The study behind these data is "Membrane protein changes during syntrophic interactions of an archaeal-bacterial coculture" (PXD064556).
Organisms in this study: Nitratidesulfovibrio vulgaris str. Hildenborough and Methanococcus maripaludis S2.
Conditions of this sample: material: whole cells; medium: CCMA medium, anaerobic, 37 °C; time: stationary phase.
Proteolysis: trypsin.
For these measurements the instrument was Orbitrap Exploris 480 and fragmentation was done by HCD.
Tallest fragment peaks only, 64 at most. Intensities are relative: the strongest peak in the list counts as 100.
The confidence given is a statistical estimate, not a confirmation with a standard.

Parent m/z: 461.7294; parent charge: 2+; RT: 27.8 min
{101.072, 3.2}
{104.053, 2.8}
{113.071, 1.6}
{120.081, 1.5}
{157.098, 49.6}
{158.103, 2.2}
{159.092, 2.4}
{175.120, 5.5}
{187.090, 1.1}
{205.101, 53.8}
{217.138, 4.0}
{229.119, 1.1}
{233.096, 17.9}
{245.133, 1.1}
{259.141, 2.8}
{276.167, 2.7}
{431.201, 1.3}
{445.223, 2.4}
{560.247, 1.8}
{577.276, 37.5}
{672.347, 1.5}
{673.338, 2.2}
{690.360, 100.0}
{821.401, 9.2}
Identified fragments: Imm-M 104.053 | Imm-W 159.092 | y1 175.120 | a2 205.101 | int ML-CO 217.138 | int LD 229.119 | b2 233.096 | int ML 245.133 | y2-NH3 259.141 | y2 276.167 | y3-NH3 445.223 | y4-NH3 560.247 | y4 577.276 | y5-H2O 672.347 | y5-NH3 673.338 | y5 690.360 | y6 821.401
Leading candidate: TMLDWTR [firm]
Mods: none
Molecular formula: C40H63N11O12S
Calculated monoisotopic mass: 921.4378 Da
Taxon: Nitratidesulfovibrio vulgaris
Order not shown by the fragments: D4-W5